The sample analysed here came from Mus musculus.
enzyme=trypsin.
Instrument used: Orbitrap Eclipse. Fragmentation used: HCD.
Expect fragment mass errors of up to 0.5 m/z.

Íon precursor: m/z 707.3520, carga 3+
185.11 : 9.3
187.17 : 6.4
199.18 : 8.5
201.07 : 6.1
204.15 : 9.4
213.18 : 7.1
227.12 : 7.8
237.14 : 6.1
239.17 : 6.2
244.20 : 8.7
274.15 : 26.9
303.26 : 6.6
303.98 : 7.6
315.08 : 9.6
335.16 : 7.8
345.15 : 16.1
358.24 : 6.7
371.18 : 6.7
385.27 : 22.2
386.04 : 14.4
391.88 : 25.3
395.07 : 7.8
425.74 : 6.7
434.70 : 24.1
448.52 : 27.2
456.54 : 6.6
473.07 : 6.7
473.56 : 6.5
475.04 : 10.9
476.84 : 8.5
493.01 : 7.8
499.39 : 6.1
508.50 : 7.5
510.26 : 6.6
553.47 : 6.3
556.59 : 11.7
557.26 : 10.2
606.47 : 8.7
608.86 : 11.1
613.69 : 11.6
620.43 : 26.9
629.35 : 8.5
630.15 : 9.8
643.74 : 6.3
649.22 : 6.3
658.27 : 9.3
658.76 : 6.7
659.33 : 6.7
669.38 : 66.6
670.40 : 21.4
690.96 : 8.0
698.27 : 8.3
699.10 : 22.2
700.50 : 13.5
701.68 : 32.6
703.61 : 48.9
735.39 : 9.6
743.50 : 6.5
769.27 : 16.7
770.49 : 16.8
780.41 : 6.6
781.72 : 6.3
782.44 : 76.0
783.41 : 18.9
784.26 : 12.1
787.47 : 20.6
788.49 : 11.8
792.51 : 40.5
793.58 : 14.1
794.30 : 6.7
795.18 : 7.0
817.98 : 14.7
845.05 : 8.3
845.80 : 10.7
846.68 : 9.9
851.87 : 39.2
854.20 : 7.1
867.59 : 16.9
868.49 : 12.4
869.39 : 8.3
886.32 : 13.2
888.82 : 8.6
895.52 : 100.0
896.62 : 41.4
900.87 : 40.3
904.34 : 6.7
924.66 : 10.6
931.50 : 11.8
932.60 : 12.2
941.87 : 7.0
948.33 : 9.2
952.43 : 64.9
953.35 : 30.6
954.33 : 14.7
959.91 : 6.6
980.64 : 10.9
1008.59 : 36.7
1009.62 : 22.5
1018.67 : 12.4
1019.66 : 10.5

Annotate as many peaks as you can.
y2 274.15; y3 345.15; y4²⁺ 237.14; y5 620.43; y6 735.39; y7 792.51; y8 952.43; y8²⁺ 476.84; b4 358.24; b7 669.38; b7²⁺ 335.16; b8 782.44; b8²⁺ 391.88; b9 895.52; b9²⁺ 448.52; b10 1008.59; prec-H2O³⁺ 701.68; b7 isotope 670.40; b8 isotope 783.41; y7 isotope 793.58; b9 isotope 896.62; y8 isotope 953.35; b10 isotope 1009.62

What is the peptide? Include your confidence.
1. RGSGPVDLLLC(+57.02)C(+57.02)GDFQAVR: almost certain